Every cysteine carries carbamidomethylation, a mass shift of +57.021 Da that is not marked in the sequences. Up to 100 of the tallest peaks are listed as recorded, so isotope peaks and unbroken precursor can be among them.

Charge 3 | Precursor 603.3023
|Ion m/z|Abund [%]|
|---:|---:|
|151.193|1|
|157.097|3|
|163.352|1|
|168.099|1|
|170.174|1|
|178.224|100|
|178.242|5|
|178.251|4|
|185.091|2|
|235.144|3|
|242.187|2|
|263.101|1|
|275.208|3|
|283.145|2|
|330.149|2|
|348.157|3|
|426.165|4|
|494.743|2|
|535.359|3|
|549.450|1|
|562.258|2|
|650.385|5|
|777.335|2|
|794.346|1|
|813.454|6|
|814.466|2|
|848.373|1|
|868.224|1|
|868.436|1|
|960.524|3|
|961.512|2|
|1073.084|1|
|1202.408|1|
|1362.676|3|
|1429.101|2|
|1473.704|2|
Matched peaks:
275.208 y(2)
535.359 y(4)
650.385 y(5)
813.454 y(6)
960.524 y(7)
185.091 b(2)
348.157 b(3)
562.258 b(5)
777.335 b(7)
848.373 b(8)
330.149 b(3)-H2O
157.097 a(2)
What it could be:
- SPYVDTNAFYDFLKK: 99%
PTMs: none
Calculated monoisotopic mass: 1806.8829 Da
Error: +1.2 ppm
Intensity explained: 19%
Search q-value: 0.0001
Observed mass: 1806.885 Da
Order taken from the database: S1-P2, V4-D5, T6-N7, F12-L13

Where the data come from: The specimen is from Arabidopsis thaliana. Sample conditions: strain: Col-0; method: IP-MS, 140 min gradient, Orbitrap. Proteolytic enzyme: trypsin. Peptide fragmentation: HCD.